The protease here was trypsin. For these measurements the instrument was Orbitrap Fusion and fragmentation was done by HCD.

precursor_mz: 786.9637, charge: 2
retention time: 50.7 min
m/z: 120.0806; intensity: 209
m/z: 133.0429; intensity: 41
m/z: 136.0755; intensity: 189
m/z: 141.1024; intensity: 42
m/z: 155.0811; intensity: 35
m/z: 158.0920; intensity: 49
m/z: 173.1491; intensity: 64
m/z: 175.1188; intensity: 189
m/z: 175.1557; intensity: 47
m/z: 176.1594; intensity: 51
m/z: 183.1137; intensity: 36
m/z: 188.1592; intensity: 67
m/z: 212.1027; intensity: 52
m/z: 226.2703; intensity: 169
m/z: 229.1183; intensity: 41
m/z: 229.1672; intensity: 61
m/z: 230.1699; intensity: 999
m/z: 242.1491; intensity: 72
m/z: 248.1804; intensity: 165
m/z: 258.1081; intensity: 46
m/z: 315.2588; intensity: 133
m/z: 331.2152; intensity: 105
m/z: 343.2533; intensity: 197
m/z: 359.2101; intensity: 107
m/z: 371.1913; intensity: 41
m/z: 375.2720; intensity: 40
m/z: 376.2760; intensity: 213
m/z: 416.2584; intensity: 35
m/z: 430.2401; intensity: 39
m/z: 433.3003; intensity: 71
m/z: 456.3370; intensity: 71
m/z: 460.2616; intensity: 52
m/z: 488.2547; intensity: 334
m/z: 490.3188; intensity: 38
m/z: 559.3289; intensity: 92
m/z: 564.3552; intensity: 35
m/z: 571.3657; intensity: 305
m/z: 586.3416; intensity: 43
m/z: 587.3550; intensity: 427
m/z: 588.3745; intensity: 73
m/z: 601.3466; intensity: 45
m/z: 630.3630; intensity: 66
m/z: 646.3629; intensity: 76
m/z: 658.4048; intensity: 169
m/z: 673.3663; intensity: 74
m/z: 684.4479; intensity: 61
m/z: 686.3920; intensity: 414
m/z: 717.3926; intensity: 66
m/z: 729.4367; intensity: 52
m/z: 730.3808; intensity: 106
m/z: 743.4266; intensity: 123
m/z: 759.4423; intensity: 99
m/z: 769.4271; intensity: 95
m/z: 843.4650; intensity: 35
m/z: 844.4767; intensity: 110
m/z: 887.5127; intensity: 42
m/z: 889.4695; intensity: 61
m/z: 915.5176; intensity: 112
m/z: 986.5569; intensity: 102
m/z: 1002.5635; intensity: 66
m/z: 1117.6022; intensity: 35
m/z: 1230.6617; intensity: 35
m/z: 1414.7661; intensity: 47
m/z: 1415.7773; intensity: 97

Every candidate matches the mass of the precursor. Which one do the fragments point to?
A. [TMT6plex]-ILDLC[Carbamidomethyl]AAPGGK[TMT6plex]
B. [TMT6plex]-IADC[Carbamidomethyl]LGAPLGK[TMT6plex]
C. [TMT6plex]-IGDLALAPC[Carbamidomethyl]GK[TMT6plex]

A; [TMT6plex]-ILDLC[Carbamidomethyl]AAPGGK[TMT6plex].

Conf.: 99%
Identified fragments:
ion	m/z
C(cam) immonium	133.0429
internal-PGG	212.1027
tag ion	230.1699
a1	315.2588
b1	343.2533
y1	376.2760
y2	433.3003
b2	456.3370
y3	490.3188
b3	571.3657
y5	658.4048
b4	684.4479
y6	729.4367
b5	844.4767
y7	889.4695
b6	915.5176
b7	986.5569
y8	1002.5635
y9	1117.6022
y10	1230.6617